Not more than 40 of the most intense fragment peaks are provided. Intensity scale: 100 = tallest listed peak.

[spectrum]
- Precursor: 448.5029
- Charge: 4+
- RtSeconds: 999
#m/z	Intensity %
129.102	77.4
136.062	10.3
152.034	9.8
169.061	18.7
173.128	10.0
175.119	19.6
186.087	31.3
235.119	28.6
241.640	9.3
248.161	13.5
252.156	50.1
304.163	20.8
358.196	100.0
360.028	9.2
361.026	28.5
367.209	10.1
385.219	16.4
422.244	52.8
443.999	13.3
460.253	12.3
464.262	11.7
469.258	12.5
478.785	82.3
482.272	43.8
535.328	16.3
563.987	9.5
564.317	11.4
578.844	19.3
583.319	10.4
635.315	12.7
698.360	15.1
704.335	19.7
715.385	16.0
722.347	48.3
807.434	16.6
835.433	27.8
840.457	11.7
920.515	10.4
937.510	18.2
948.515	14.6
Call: TERTFSIIKPDATRR, probability 99%
Chemical formula: C77H131N25O24
Theoretical neutral mass: 1789.9799 Da
Matched intensity: 57%
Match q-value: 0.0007
Measured neutral mass: 1789.982 Da
Order not fixed by the main ion series: E2-F5, P10-D11, A12-R14
Fragment annotation: y1 175.119 | y4^2 252.156 | y6 715.385 | y6^2 358.196 | y7^2 422.244 | y8^2 478.785 | y9^2 535.328 | y10^2 578.844 | y14^3 563.987 | b5 635.315 | b6 722.347 | b7 835.433 | b8 948.515 | y6-NH3 698.360 | b6-H2O 704.335 | a7 807.434 | a8 920.515 | prec-H2O^4 443.999 | y14^3 13C 564.317

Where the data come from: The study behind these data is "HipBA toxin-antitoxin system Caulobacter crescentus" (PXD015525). Sample species: Caulobacter vibrioides NA1000. Sample conditions: strain: NA1000; material: cells; genotype: wild type; time: exponential phase; medium: PYE; extract: SCX fraction, IMAC phosphopeptide enrichment. The proteins underwent trypsin digestion. MS/MS on Q Exactive, fragmentation by HCD.